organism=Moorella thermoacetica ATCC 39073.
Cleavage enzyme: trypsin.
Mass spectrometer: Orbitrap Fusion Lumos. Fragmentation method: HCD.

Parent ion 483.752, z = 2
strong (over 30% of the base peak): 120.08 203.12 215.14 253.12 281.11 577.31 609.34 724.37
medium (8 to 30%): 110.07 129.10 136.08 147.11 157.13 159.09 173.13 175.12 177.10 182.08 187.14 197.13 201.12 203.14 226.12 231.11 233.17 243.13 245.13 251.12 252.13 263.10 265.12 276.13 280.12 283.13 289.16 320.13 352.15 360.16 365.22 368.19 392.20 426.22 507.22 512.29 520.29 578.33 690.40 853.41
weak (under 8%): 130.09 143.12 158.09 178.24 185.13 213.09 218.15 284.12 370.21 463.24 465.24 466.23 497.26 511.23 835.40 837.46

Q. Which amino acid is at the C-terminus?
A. Lysine, K.

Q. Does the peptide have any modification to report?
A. The answer is no.

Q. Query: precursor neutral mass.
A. 965.489 Da, obtained as 2 × (m/z − 1.00728).

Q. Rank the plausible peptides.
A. LEDPFFAK (very high, 99%)

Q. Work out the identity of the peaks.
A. immonium F = 120.08, y1-H2O = 129.10, y1-NH3 = 130.09, y1 = 147.11, y2-NH3 = 201.12, a2 = 215.14, y2 = 218.15, b2 = 243.13, DPF internal = 360.16, y3 = 365.22, PFF internal = 392.20, PFFA internal = 463.24, DPFF internal = 507.22, y4 = 512.29, y5 = 609.34, y6 = 724.37, y7-H2O = 835.40, y7 = 853.41
Looks chimeric with: GAFIGLTMR (2+), giving y1 = 175.12, b3 = 276.13, y4 = 520.29, y5 = 577.31, y6 = 690.40